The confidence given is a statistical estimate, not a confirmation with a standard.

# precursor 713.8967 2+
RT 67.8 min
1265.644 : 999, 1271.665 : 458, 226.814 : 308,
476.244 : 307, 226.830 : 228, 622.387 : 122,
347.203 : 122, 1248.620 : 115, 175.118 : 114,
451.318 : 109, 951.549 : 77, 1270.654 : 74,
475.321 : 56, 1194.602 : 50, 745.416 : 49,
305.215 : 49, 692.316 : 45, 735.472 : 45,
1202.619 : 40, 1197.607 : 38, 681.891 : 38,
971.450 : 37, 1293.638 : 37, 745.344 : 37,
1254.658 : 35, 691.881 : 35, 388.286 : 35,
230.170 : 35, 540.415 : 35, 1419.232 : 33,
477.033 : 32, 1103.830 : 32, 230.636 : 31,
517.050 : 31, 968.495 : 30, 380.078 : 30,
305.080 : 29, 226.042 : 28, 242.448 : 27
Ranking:
1) (+304.21)-GLFLTDETAR: 50%
2) (+304.21)-GIFLTDETAR: 50%
These differ only by I and L, which have the same mass.
Precursor neutral mass: 1425.779 Da
Fragment matches for the leading candidate:
175.118,y1+
305.215,cleaved tag
347.203,y3+
475.321,b2+
476.244,y4+
622.387,b3+
692.316,y6+
735.472,b4+
951.549,b6+

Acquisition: Proteolytic enzyme: trypsin. These spectra were measured on Orbitrap Fusion Lumos.